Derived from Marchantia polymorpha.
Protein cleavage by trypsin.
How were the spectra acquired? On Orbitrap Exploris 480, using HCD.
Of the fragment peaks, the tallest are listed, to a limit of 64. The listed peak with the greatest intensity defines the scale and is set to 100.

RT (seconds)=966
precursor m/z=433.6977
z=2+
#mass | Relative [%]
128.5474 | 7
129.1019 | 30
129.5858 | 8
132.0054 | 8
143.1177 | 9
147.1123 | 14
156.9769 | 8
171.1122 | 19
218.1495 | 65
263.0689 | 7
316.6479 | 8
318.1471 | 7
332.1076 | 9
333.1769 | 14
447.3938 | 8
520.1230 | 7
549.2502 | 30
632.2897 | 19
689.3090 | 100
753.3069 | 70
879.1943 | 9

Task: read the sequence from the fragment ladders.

With a charge of 2+, the precursor at m/z 433.6977 amounts to 865.381 Da as a neutral molecule.

y series, read from the C-terminus, starting from water plus a proton (19.018):
y1 147.1123: +128.0945 = K
y2 218.1495: +71.0372 = A
y3 333.1769: +115.0274 = D
y5 549.2502: +216.0733 = a gap that could be D + T, or E + S
y7 753.3069: +204.0567 = a gap that could be G + M(+15.99)
From the final y ion to the whole peptide (MH+): 113.08 = L/I

The b ions, taken from the N-terminus, build up from a proton (1.007):
b2 171.1122: +170.1049 = a gap that could be A + V, or G + L/I
b3 318.1471: +147.0349 = M(+15.99)

Between the cleavages of b 171.1122 and y 753.3069, by the precursor mass: 57.02 = G

So far the sequence reads LGM[Oxidation]{216.0733}DAK, with masses in place of the unread parts. L stands for leucine or isoleucine, which have the same mass.

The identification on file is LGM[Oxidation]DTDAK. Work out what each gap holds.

- DT: calculated 216.075, observed 216.0733
Peptide mass: 865.385 Da (calculated).

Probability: 0.99
Ions assigned:
129.1019  y(1)-18
143.1177  a(2)
147.1123  y(1)
171.1122  b(2)
218.1495  y(2)
263.0689  internal-M[Oxidation]D
318.1471  b(3)
332.1076  internal-DTD
333.1769  y(3)
549.2502  y(5)
632.2897  y(6)-64
689.3090  y(7)-64
753.3069  y(7)